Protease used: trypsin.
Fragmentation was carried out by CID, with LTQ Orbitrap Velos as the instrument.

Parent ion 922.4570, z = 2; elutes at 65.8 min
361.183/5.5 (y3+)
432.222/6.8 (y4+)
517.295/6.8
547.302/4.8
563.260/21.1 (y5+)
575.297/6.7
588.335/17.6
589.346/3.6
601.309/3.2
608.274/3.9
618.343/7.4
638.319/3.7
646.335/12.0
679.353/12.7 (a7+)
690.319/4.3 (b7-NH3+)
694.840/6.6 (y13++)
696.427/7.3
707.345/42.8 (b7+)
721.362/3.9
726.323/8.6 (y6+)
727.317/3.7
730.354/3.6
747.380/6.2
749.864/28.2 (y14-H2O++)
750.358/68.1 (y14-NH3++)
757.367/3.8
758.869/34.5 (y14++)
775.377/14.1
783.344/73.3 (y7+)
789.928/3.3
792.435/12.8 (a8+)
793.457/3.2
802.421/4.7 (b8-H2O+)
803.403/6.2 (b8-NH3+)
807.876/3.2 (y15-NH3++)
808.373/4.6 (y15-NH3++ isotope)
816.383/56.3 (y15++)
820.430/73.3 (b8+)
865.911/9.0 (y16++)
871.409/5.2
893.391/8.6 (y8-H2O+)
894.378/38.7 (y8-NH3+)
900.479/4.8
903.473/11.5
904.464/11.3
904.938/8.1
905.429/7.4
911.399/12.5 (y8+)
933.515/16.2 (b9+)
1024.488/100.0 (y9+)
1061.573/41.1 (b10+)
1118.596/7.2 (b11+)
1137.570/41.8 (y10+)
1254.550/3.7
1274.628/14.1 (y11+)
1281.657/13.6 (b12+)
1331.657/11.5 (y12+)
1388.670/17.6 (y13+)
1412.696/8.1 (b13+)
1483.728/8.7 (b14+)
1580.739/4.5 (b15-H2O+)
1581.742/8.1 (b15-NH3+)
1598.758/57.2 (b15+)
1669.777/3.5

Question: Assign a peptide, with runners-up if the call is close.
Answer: IVDQGGHILQGYMADAR
Probability correct: 0.99

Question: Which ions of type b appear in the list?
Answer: b7, b8, b9, b10, b11, b12, b13, b14 and b15.

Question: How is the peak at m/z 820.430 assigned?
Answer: m/z 820.430 represents b8+, namely the first 8 residues (IVDQGGHI), charge 1+.

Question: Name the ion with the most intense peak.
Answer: m/z 1024.488: y9+, the last 9 residues (LQGYMADAR), charge 1+.

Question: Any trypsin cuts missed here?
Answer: No missed cleavages.